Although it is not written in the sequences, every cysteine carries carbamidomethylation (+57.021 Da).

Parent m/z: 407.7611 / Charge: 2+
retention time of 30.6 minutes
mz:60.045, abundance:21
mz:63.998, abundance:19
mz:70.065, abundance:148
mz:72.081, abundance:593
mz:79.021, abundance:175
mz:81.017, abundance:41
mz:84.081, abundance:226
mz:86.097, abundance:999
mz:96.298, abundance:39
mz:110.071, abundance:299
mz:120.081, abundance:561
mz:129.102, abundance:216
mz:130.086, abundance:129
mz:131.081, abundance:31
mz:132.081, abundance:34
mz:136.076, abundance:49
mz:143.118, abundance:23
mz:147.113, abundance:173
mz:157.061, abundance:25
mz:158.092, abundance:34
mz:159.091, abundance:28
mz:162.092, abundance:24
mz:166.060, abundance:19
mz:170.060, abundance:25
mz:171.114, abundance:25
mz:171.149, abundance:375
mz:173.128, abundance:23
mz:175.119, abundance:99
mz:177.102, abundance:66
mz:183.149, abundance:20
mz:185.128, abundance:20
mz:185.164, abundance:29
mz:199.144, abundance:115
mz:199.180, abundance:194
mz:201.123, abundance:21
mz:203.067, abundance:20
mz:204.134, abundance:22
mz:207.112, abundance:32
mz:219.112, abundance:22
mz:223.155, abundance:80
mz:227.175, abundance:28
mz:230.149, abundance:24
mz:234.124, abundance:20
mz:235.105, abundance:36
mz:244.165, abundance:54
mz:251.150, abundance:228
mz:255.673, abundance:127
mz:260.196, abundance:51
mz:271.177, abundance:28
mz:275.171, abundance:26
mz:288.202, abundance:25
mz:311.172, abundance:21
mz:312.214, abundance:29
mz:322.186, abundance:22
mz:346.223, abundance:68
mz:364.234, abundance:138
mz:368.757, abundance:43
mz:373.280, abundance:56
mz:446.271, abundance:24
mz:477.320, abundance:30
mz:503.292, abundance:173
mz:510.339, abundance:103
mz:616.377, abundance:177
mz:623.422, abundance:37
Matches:
* VVIGASIR 0.99
PTMs: none
Molecular formula: C36H67N11O10
Monoisotopic mass: 813.5072 Da
Mass error: +0.5 ppm
Explained intensity: 40%
Bond coverage: 5 of 7
Neutral mass: 813.508 Da
Order taken from the database: A5-S6
Identified fragments:
- immonium S, 60.045
- immonium V, 72.081
- immonium L/I, 86.097
- y1-NH3, 158.092
- a2, 171.149
- y1, 175.119
- b2, 199.144
- y2-NH3, 271.177
- y2, 288.202
- y4, 446.271
- y5, 503.292
- y6, 616.377

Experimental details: Sample origin: Escherichia coli. Protease for the digest: trypsin. The spectra come from Q Exactive, and fragmentation was by HCD.